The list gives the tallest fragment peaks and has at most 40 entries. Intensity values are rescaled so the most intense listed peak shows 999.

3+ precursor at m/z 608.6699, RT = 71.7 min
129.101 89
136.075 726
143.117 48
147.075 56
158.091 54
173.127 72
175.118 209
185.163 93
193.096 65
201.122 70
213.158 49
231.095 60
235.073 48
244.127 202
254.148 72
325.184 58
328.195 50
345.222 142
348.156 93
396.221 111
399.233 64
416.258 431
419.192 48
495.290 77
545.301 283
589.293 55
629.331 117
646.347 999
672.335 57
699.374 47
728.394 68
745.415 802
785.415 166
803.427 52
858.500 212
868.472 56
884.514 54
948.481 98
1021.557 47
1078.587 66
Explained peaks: {"175.12": "y1 +R", "345.22": "y3 +GI", "416.26": "y4 +A", "545.30": "y5 +E", "646.35": "y6 +T", "745.42": "y7 +V", "858.50": "y8 +L", "1021.56": "y9 +Y", "1078.59": "y10 +G", "201.12": "b2 +IS", "803.43": "b8", "158.09": "y1-NH3", "328.20": "y3-NH3", "399.23": "y4-NH3", "629.33": "b6-H2O", "728.39": "b7-H2O", "785.42": "b8-H2O", "948.48": "b9-H2O", "173.13": "a2", "185.16": "internal LV-CO", "213.16": "internal LV", "231.10": "internal TE", "348.16": "internal M[+31.9898]LA", "136.08": "Imm-Y"}
Proposed peptide: ISM[+31.9898]LAVVGYLVTEAGIR
Confidence: 85%
Elemental formula: C81H138N20O25S; Error: +0.9 ppm; Source protein: Uncharacterized protein (PTTT1_LOCUS15334, A0A8J9T9Z0); Observed mass: 1822.988 Da; Residues the ladder does not order: I1-S2, M3-V7, G15-I16

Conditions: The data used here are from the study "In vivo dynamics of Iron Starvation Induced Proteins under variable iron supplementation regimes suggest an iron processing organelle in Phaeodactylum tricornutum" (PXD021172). The sample is from Phaeodactylum tricornutum. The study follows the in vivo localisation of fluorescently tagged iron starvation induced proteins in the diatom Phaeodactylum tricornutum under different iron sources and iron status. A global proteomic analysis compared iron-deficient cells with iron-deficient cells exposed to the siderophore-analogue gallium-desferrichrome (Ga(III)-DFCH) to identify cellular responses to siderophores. Experimental condition: material: cells. Digest: trypsin. Spectra were acquired on Q Exactive Plus.